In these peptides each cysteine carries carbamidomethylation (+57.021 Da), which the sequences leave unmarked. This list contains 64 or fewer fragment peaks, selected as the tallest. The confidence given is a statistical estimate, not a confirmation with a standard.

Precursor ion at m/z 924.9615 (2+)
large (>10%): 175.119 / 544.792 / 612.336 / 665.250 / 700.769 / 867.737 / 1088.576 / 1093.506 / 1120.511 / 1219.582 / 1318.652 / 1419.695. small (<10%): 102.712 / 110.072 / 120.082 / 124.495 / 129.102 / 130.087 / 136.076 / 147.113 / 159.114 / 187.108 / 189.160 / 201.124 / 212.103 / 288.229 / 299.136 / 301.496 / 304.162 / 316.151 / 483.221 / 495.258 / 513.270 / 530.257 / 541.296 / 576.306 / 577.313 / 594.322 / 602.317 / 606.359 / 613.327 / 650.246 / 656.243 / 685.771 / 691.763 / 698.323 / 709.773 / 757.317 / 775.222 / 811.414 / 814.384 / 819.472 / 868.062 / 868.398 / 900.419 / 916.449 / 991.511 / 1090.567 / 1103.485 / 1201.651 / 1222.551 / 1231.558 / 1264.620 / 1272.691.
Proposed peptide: ASASLTVVPTMFNPEER
ID confidence: fairly confident
Competing matches: none close
Modified residues: none | Formula: C80H129N21O27S | Precursor error: -0.2 ppm | Intensity explained: 40% | Bonds covered: 7 of 16 | Precursor neutral mass: 1847.908 Da | Termini: one end was not made by the enzyme | Order not fixed by the main ion series: A1-L5, P9-N13, P14-E15
Fragment matches:
120.082 → imm F
175.119 → y1
212.103 → b3-H2O
299.136 → b4-H2O
304.162 → y2
513.270 → b6-H2O
530.257 → y4
612.336 → b7-H2O
916.449 → precursor-NH3++
1103.485 → y9-NH3
1120.511 → y9
1219.582 → y10
1318.652 → y11
1419.695 → y12

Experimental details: Conditions of this sample: organism: Gallus gallus; fraction: high-pH fraction 7. Digestion was done with trypsin. Fragmentation by HCD; spectra measured on Q Exactive.